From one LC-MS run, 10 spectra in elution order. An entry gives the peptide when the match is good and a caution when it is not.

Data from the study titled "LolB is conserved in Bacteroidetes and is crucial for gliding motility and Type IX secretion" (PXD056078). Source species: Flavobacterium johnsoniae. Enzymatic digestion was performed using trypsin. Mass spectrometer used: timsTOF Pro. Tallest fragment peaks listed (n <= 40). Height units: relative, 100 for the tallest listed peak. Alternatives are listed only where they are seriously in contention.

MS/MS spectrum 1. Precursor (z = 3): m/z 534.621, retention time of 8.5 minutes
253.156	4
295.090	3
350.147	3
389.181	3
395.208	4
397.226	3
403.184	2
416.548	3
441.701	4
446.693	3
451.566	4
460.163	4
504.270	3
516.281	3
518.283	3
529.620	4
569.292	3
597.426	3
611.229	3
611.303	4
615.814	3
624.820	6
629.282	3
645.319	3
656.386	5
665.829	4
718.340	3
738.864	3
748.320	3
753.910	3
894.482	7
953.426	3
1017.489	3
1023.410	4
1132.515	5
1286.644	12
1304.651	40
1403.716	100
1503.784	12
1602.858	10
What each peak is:
| m/z | ion |
|---|---|
| 656.386 | y6 |
| 397.226 | y7++ |
| 516.281 | y9++ |
| 1304.651 | y12 |
| 1403.716 | y13 |
| 1286.644 | y12-H2O |
Match: VVVGSEHTHGAQKPR
Certainty: leaning, 75%

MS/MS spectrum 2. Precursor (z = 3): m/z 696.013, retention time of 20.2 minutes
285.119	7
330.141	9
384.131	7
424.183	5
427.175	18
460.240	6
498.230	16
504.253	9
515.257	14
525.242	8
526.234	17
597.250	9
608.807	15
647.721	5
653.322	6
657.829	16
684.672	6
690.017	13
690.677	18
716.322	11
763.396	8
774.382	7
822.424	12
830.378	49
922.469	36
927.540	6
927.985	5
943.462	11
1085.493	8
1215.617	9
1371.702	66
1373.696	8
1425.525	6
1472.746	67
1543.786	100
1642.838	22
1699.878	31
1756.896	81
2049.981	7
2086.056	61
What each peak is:
| m/z | ion |
|---|---|
| 504.253 | y5 |
| 830.378 | y9 |
| 943.462 | y10 |
| 1215.617 | y12 |
| 1371.702 | y14 |
| 1472.746 | y15 |
| 1543.786 | y16 |
| 1699.878 | y18 |
| 1756.896 | y19 |
| 922.469 | y20++ |
| 330.141 | b4 |
| 763.396 | y16-H2O++ |
| 525.242 | b7-H2O |
| 690.017 | precursor-H2O+++ |
Match: AGNSGGVATGVSK[Carbamidomethyl]LGGPDNGGTR
Certainty: leaning, 70%

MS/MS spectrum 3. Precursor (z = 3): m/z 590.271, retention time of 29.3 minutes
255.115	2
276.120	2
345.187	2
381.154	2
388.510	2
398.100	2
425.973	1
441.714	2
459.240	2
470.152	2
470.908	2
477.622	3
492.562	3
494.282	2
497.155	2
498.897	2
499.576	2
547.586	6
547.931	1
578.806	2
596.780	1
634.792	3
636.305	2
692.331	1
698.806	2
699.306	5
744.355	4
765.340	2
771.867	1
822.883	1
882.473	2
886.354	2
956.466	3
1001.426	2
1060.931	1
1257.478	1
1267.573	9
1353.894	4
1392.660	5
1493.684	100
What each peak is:
| m/z | ion |
|---|---|
| 494.282 | y3 |
| 441.714 | y6++ |
| 1267.573 | y10 |
| 698.806 | y11++ |
| 1493.684 | y12 |
| 547.586 | y13+++ |
| 596.780 | y9-H2O++ |
Match: AGFPEGQEAWSDYRR
Certainty: tentative, 50%

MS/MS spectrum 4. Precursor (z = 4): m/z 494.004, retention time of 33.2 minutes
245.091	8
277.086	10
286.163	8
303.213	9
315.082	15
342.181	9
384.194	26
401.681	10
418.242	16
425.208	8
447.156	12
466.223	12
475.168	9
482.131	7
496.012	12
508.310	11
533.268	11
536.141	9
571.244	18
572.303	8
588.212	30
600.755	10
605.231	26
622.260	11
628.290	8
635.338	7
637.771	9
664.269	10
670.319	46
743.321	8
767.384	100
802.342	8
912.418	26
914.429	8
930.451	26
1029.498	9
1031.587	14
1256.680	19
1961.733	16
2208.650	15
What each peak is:
| m/z | ion |
|---|---|
| 303.213 | y2 |
| 418.242 | y3 |
| 533.268 | y4 |
| 670.319 | y5 |
| 767.384 | y6 |
| 384.194 | y6++ |
| 930.451 | y7 |
| 1029.498 | y8 |
| 605.231 | b5 |
| 912.418 | y7-H2O |
| 245.091 | b2-NH3 |
| 588.212 | b5-NH3 |
Match: FNDNNIILVYPHDDRK
Certainty: confident, 99%
Cleavage: one end was not made by the enzyme

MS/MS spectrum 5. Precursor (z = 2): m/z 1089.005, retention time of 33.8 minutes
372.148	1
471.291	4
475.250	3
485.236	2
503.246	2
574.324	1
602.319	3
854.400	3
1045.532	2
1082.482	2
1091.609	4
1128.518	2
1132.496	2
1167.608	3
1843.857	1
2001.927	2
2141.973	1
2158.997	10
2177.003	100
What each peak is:
| m/z | ion |
|---|---|
| 471.291 | y4 |
| 854.400 | y8 |
| 1132.496 | y10 |
| 503.246 | b6 |
| 602.319 | b7 |
| 1045.532 | b11 |
| 372.148 | b5-H2O |
| 485.236 | b6-H2O |
| 475.250 | a6 |
| 574.324 | a7 |
| 2177.003 | precursor |
Match: SSGTGIVNTDIDYN[Ammonia-loss]NGDPNIK
Certainty: doubtful, 20%
Other contenders: SSGTGIVNTDIDYNN[Ammonia-loss]GDPNIK, doubtful, 20%
The doubt is over which residue is modified.

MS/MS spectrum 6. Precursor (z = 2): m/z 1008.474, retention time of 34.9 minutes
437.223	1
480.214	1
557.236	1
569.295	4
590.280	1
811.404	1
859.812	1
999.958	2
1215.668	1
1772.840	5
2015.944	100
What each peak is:
| m/z | ion |
|---|---|
| 480.214 | y4 |
| 1772.840 | y16 |
| 569.295 | b5 |
| 999.958 | precursor-NH3++ |
| 2015.944 | precursor |
Match: DKPIN[Deamidated]GPSPWTDNIDSMK
Certainty: tentative, 55%

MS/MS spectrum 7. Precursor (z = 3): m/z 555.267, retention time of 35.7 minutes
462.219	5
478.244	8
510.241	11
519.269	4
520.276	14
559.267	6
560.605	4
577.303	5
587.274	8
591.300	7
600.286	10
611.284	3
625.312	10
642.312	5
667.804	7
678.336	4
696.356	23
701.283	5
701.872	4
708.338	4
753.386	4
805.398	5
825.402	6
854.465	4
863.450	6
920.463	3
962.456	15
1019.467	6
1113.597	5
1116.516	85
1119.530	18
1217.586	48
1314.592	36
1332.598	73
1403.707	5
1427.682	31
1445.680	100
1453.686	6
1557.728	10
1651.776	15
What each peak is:
| m/z | ion |
|---|---|
| 478.244 | y4 |
| 625.312 | y5 |
| 696.356 | y6 |
| 825.402 | y7 |
| 962.456 | y8 |
| 1019.467 | y9 |
| 510.241 | y9++ |
| 1116.516 | y10 |
| 1217.586 | y11 |
| 1332.598 | y12 |
| 1445.680 | y13 |
| 678.336 | y6-H2O |
| 600.286 | y11-H2O++ |
| 1314.592 | y12-H2O |
| 1427.682 | y13-H2O |
Match: AFLDTPGHEAFTAMR
Certainty: confident, 99%
Cleavage: one end was not made by the enzyme

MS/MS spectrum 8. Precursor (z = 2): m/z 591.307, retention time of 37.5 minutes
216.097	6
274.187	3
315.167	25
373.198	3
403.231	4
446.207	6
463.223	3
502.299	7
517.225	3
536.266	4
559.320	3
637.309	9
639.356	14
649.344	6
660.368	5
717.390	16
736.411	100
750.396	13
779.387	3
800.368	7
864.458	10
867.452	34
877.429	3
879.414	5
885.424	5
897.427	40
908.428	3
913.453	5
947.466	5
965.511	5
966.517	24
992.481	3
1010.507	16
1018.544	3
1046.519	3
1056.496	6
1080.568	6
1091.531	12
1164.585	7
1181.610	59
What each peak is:
| m/z | ion |
|---|---|
| 274.187 | y2 |
| 403.231 | y3 |
| 502.299 | y4 |
| 639.356 | y5 |
| 736.411 | y6 |
| 867.452 | y7 |
| 966.517 | y8 |
| 1080.568 | y9 |
| 216.097 | b2 |
| 315.167 | b3 |
| 446.207 | b4 |
| 779.387 | b7 |
| 908.428 | b8 |
| 1181.610 | precursor |
Match: TNVMPHVEVR
Certainty: confident, 99%
Cleavage: one end was not made by the enzyme

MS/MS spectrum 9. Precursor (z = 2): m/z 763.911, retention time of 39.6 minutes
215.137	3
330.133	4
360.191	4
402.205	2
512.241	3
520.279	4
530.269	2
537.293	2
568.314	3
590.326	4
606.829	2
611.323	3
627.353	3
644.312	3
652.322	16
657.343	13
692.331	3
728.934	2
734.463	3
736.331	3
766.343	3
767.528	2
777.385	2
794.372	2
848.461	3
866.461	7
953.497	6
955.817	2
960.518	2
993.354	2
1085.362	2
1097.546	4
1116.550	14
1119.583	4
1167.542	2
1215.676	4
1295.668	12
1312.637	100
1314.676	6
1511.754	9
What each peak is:
| m/z | ion |
|---|---|
| 537.293 | y5 |
| 652.322 | y6 |
| 866.461 | y8 |
| 953.497 | y9 |
| 1116.550 | y10 |
| 215.137 | b2 |
| 520.279 | y5-NH3 |
| 848.461 | y8-H2O |
| 1295.668 | y12-NH3 |
| 360.191 | int PVY |
Match: TIPVYSTIN[Deamidated]GFVSK
Certainty: fairly confident, 85%

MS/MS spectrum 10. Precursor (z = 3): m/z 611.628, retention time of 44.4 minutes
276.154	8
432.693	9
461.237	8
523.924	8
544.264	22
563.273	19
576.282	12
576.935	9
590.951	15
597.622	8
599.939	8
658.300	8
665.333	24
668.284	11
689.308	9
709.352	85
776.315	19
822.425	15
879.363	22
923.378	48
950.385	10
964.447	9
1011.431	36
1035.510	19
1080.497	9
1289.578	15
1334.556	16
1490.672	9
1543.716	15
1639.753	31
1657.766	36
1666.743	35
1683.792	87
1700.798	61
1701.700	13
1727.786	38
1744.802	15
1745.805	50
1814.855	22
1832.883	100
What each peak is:
| m/z | ion |
|---|---|
| 276.154 | y2 |
| 461.237 | y4 |
| 709.352 | y6 |
| 822.425 | y7 |
| 1011.431 | b9 |
| 544.264 | y5-H2O |
| 1700.798 | y15-H2O |
Match: NPTVTTPEFLFTNAEK plus an aluminium ion in place of three protons (+23.958 Da), site not determined
Certainty: tentative, 40%